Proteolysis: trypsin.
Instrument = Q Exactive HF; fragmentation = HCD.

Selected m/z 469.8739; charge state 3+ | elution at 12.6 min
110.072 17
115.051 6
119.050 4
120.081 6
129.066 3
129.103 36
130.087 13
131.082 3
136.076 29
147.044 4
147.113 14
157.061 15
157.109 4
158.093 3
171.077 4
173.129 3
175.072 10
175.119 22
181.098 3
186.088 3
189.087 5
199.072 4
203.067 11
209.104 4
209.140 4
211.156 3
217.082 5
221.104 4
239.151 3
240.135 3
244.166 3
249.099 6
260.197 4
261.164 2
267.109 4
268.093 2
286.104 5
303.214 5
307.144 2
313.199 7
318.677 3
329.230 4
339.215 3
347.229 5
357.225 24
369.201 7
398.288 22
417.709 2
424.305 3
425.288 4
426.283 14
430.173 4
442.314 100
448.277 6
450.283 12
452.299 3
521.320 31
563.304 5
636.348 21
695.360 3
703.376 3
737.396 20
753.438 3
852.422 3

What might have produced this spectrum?
YEHANDDDTSLK
Estimated confidence: very high

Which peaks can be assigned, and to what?
Imm-H	110.072
y1-H2O+	129.103
y1-NH3+	130.087
Imm-Y	136.076
y1+	147.113
y2+	260.197
y3+	347.229
b3+	430.173
y4+	448.277
y5+	563.304

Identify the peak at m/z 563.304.
m/z 563.304 corresponds to y5+, i.e. the last 5 residues (DTSLK), charge 1+.

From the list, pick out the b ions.
b3.

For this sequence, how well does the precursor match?
Compared with the calculated m/z (469.8723), the error amounts to +3.5 ppm.